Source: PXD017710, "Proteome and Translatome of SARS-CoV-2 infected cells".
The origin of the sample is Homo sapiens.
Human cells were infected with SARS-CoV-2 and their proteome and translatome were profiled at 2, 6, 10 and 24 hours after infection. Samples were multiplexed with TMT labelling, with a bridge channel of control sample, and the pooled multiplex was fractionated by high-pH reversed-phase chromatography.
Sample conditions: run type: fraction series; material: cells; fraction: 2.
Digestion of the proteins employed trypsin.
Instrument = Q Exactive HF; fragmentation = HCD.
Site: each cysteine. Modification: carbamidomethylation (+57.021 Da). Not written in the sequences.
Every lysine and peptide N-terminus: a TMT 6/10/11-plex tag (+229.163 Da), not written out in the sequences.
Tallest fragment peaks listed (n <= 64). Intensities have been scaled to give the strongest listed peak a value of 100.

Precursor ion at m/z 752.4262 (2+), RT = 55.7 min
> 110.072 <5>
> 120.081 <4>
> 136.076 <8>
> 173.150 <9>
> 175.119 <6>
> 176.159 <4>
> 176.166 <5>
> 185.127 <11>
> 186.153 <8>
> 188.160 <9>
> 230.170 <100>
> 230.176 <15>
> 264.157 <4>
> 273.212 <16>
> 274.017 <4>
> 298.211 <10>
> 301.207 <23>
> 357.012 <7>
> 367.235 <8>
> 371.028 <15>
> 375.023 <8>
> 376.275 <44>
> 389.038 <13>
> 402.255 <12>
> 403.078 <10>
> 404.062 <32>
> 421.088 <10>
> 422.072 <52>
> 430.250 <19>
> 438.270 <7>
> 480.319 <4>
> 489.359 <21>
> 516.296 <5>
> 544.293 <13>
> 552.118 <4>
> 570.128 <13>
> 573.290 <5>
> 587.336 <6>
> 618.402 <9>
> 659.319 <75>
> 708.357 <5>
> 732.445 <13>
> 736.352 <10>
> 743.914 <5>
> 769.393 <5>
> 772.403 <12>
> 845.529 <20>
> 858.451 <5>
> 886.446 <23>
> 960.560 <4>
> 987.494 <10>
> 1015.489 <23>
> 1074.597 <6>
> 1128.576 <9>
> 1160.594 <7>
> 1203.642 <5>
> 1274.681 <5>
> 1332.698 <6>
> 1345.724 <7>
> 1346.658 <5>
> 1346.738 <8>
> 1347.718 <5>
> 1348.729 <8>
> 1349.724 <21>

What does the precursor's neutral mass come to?
Evaluating 2 × (m/z − 1.00728) gives 1502.838 Da.

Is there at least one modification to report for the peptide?
Modifications to report: none.

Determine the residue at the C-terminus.
Lysine, K.

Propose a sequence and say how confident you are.
1. AENDLNELK, 0.99

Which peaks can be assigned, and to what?
230.17 (cleaved tag), 273.21 (a1+), 301.21 (b1+), 376.28 (y1+), 402.26 (a2+), 430.25 (b2+), 489.36 (y2+), 516.30 (a3+), 544.29 (b3+), 618.40 (y3+), 659.32 (b4+), 732.45 (y4+), 743.91 (precursor-NH3++), 772.40 (b5+), 845.53 (y5+), 858.45 (a6+), 886.45 (b6+), 960.56 (y6+), 987.49 (a7+), 1015.49 (b7+), 1074.60 (y7+), 1128.58 (b8+), 1203.64 (y8+)

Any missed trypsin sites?
No.

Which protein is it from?
WD repeat-containing protein 26 (WDR26, Q9H7D7), residues 175 to 183.